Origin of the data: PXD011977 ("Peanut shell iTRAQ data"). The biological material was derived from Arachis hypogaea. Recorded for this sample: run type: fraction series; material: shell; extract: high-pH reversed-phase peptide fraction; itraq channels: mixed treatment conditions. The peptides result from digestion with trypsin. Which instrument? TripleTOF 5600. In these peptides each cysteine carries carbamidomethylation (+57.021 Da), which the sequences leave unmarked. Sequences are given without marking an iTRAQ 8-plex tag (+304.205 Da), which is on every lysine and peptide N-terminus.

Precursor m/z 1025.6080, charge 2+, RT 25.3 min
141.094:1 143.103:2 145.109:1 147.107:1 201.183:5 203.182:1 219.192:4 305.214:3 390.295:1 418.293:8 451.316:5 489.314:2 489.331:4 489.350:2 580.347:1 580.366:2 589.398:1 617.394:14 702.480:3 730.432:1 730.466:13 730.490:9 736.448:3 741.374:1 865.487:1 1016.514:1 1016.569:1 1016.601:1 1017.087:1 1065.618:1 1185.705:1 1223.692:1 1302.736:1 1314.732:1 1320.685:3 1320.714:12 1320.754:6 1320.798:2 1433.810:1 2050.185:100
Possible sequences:
1) LAQLPGTSIEGVEK (99%)
Formula: C77[13C]14H156N22[15N]2O28 | Error: +4.1 ppm | Bond coverage: 10 of 13 | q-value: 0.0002 | Taxon: Arachis hypogaea | Neutral mass: 2049.201 Da
Assigned peaks: 2050.185 p, 617.394 b3, 730.466 b4, 1320.714 y10, 418.293 b1, 451.316 y1, 489.331 b2, 736.448 y4, 702.480 a4, 580.366 y2, 865.487 y5, 1016.601 p-18^2, 1314.732 b10, 1185.705 b9, 1017.087 p-17^2, 1433.810 y11, 589.398 a3, 390.295 a1, 1302.736 y10-18, 1065.618 y7, 1223.692 y9